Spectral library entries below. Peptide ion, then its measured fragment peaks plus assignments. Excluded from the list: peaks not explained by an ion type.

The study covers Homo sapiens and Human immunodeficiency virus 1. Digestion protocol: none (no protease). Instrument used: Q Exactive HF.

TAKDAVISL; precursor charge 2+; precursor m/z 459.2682
72.081	0.15 "imm V"
74.060	0.05 "a1"
84.081	0.22 "imm K-NH3"
86.096	1.00 "imm L/I"
132.102	0.34 "y1"
145.097	0.07 "a2"
173.092	0.05 "b2"
201.124	0.22 "y2-H2O"
219.134	0.91 "y2"
244.129	0.04 "b5++"
286.140	0.07 "int. DAV"
332.218	0.02 "y3"
399.224	0.03 "int. DAVI"
414.235	0.08 "int. KDAV"
416.214	0.06 "b4"
487.251	0.05 "b5"
558.324	0.07 "a6"
568.309	0.02 "b6-H2O"
586.320	0.24 "b6"
671.409	0.03 "a7"
699.404	0.09 "b7"
786.435	0.03 "b8"
Probability correct: 99%

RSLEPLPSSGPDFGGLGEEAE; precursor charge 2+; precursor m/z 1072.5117
148.060	0.08 "y1"
159.076	0.06 "int. GE-CO"
187.071	0.10 "int. GE"
201.087	0.06 "y2-H2O"
316.114	0.05 "int. GEE"
357.225	0.06 "b3"
486.267	0.49 "b4"
668.409	0.17 "a6"
696.403	1.00 "b6"
761.330	0.06 "y8"
880.487	0.14 "b8"
967.521	0.09 "b9"
1024.541	0.14 "b10"
1236.618	0.27 "b12"
1383.690	0.23 "b13"
1440.706	0.17 "b14"
1448.614	0.36 "y15"
1497.725	0.13 "b15"
1582.809	0.07 "a16"
1610.810	0.27 "b16"
1796.872	0.05 "b18"
Probability correct: 99%

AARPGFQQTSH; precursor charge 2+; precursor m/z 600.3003
84.045	0.04 "imm Q-NH3"
101.071	0.03 "imm Q"
110.071	0.21 "imm H"
112.087	0.02 "imm R-NH3"
115.087	0.02 "a2"
143.082	0.02 "b2"
156.077	0.54 "y1"
225.098	0.06 "y2-H2O"
243.109	0.14 "y2"
299.182	0.13 "b3"
344.156	0.05 "y3"
479.249	0.01 "b9++"
583.247	0.02 "y5-NH3"
700.388	0.02 "a7"
728.384	0.09 "b7"
828.448	0.02 "a8"
856.441	0.10 "b8"
901.416	0.08 "y8"
929.495	0.05 "a9"
939.479	0.03 "b9-H2O"
957.489	0.12 "b9"
1016.527	0.09 "a10"
1026.509	0.09 "b10-H2O"
1044.521	0.25 "b10"
1199.591	1.00 "prec"
Probability correct: 99%